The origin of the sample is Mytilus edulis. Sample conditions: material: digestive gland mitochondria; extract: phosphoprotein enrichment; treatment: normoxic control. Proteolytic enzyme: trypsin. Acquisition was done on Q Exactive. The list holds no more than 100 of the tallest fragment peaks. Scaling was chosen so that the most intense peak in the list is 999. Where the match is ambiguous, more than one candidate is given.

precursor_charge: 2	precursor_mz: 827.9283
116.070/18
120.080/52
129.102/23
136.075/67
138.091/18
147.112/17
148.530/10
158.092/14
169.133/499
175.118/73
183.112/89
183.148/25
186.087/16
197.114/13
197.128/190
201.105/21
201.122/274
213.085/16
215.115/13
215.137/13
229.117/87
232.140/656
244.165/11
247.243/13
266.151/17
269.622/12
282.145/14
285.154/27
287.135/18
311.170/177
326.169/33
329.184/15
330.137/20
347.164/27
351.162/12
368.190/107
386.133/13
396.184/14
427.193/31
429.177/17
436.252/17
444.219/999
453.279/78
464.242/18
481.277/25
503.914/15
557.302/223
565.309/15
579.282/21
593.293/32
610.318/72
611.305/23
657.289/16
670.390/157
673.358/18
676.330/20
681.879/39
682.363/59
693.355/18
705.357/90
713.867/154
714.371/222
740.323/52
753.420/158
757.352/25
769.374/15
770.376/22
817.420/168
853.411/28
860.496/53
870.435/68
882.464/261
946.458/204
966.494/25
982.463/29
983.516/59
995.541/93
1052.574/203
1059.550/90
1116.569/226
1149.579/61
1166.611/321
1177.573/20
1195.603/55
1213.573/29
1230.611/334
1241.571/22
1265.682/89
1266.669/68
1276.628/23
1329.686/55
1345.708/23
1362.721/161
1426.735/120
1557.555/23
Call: EVPVNGLEM[Oxidation]LLPDGR, 0.98
Modifications: oxidation on M9
Molecular formula: C71H119N19O24S
Mass error: +1.5 ppm
Explained intensity: 79%
Cleavages seen: 13 of 14
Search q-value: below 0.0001
From protein: Transmembrane protein 143 (MEDL_32206, A0A8S3SL11)
Location: 262-276
Protein's organism: Mytilus edulis
Observed mass: 1653.842 Da
Order not shown by the fragments: E1-V2
What each peak is:
* 158.092 = y1-NH3
* 169.133 = VP-CO internal
* 175.118 = y1
* 197.128 = VP internal
* 201.122 = a2
* 213.085 = PD internal
* 215.115 = y2-NH3
* 229.117 = b2
* 232.140 = y2
* 285.154 = NGL internal
* 311.170 = PVN internal
* 326.169 = b3
* 330.137 = y3-NH3
* 347.164 = y3
* 368.190 = PVNG internal
* 427.193 = y4-NH3
* 444.219 = y4
* 481.277 = PVNGL internal
* 557.302 = y5
* 610.318 = PVNGLE internal
* 670.390 = y6
* 705.357 = y13-NH3++
* 713.867 = y13++
* 714.371 = y13++ M+1
* 753.420 = y7-CH4SO
* 817.420 = y7
* 882.464 = y8-CH4SO
* 946.458 = y8
* 995.541 = y9-CH4SO
* 1052.574 = y10-CH4SO
* 1059.550 = y9
* 1116.569 = y10
* 1166.611 = y11-CH4SO
* 1213.573 = y11-NH3
* 1230.611 = y11
* 1265.682 = y12-CH4SO
* 1329.686 = y12
* 1426.735 = y13